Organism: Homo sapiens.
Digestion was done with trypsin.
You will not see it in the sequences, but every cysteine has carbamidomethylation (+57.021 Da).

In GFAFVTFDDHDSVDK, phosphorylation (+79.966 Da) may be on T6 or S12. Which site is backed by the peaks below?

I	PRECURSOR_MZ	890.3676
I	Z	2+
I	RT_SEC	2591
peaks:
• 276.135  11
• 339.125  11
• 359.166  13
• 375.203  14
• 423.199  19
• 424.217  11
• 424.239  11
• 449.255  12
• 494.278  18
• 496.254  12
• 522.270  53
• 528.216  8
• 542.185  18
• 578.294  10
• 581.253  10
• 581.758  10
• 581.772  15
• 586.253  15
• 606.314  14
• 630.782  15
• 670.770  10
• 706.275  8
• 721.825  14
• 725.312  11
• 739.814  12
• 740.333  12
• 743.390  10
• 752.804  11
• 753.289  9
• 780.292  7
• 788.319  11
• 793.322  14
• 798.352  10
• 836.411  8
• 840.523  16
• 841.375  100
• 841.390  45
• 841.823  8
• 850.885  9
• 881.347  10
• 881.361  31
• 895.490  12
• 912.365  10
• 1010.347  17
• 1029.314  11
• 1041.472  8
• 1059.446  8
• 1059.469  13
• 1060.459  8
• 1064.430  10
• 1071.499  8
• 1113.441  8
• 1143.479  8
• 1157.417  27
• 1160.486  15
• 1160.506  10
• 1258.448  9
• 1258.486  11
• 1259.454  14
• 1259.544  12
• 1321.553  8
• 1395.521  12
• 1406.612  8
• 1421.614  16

ion(s): y4 at 528.216, y8 at 1010.347 and y9 at 1157.417 | fits: S12 | does not fit: T6. Position of the modification: S12. Written out: GFAFVTFDDHDS[Phospho]VDK.

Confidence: 0.99
Annotated peaks: 528.22 (y4) | 780.29 (y6 +HD) | 1010.35 (y8 +DD) | 1157.42 (y9 +F) | 1258.45 (y10 +T) | 752.80 (y12^2 +FV) | 788.32 (y13^2 +A) | 276.14 (b3 +GFA) | 423.20 (b4 +F) | 522.27 (b5 +V) | 912.37 (y8-98) | 1059.45 (y9-98) | 1160.49 (y10-98) | 1259.54 (y11-98) | 1406.61 (y12-98) | 1321.55 (b12-98) | 494.28 (a5) | 841.38 (precursor-98^2) | 881.36 (precursor-18^2) | 1060.46 (y9-98+i)